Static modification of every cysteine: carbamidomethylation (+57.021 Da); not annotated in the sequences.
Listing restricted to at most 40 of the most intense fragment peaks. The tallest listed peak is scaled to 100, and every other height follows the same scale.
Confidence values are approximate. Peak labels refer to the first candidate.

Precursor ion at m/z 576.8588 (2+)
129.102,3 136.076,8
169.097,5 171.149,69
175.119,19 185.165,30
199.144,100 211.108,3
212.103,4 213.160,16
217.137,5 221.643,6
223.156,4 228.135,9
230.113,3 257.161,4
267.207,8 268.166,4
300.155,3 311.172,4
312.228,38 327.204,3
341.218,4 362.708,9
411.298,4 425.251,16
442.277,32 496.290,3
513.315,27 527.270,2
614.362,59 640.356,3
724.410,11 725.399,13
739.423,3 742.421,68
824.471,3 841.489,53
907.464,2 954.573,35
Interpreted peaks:
* 169.097 = internal-AP
* 171.149 = a2
* 175.119 = y1
* 185.165 = internal-VI-CO
* 199.144 = b2
* 212.103 = internal-QT-H2O
* 213.160 = internal-VI
* 228.135 = internal-VQ
* 230.113 = internal-QT
* 257.161 = y5^2+
* 268.166 = internal-PAV
* 312.228 = b3
* 341.218 = internal-IVQ
* 362.708 = y7-H2O^2+
* 411.298 = b4
* 425.251 = y4-NH3
* 442.277 = y4
* 496.290 = y5-NH3
* 513.315 = y5
* 614.362 = y6
* 724.410 = y7-H2O
* 725.399 = y7-NH3
* 742.421 = y7
* 824.471 = y8-NH3
* 841.489 = y8
* 954.573 = y9
Proposed sequence: VVIVQTAPAVR (prob. 0.99)
Mods: none | Formula: C52H93N15O14 | Mass error: +0.4 ppm | Matched intensity: 92% | Bond coverage: 7 of 10 | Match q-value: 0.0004 | Precursor neutral mass: 1151.703 Da

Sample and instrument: Digestion protease: trypsin. MS2 spectra: HCD, acquired on Q Exactive.